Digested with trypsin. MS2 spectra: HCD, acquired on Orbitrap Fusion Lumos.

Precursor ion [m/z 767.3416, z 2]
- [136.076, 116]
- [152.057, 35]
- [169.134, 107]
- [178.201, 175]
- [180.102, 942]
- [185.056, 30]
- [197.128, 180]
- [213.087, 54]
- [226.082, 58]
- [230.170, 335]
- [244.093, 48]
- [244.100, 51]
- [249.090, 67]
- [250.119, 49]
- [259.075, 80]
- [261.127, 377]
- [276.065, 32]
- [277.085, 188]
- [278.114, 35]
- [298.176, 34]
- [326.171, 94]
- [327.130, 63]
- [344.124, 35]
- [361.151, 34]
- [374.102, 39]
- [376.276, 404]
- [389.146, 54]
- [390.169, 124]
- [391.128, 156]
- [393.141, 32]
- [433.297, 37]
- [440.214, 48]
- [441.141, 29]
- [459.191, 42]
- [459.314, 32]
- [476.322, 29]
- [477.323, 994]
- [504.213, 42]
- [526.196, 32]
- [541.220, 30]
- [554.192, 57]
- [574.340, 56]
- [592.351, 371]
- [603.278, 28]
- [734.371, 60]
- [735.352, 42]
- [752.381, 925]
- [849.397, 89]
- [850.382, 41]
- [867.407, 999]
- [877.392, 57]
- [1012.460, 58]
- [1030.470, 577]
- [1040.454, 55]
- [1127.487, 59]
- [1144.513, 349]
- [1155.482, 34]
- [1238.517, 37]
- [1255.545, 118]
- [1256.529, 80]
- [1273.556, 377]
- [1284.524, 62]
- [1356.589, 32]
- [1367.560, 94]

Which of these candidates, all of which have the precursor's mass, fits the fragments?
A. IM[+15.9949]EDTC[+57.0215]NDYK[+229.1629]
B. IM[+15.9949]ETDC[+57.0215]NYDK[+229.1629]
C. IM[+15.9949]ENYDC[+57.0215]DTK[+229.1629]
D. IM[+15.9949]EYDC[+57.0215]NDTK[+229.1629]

C, i.e. IM[+15.9949]ENYDC[+57.0215]DTK[+229.1629]. A count of matched b and y ions gives 5 for A, 5 for B, 11 for C and 7 for D.

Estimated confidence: high
Ion assignments: 867.407 (y5+), 477.323 (y2+), 752.381 (y4+), 1030.470 (y6+), 376.276 (y1+), 261.127 (b2+), 1273.556 (y8+), 592.351 (y3+), 1144.513 (y7+), 230.170 (whole tag), 277.085 (int. M[+15.9949]E), 197.128 (b2-CH4SO+), 391.128 (int. M[+15.9949]EN), 390.169 (b3+), 1255.545 (y8-H2O+), 136.076 (imm(Y)), 326.171 (b3-CH4SO+), 849.397 (y5-H2O+), 1256.529 (y8-NH3+), 259.075 (int. M[+15.9949]E-H2O), 249.090 (int. M[+15.9949]E-CO), 734.371 (y4-H2O+), 1127.487 (y7-NH3+), 226.082 (int. EN-H2O), 1012.460 (y6-H2O+), 554.192 (int. M[+15.9949]ENY), 574.340 (y3-H2O+), 250.119 (int. NY-CO), 244.093 (int. EN), 440.214 (b4-CH4SO+), 504.213 (b4+), 735.352 (y4-NH3+), 850.382 (y5-NH3+), 278.114 (int. NY), 276.065 (int. DC[+57.0215]), 1356.589 (y9-CH4SO+), 393.141 (int. NYD), 459.314 (y2-H2O+), 603.278 (b5-CH4SO+)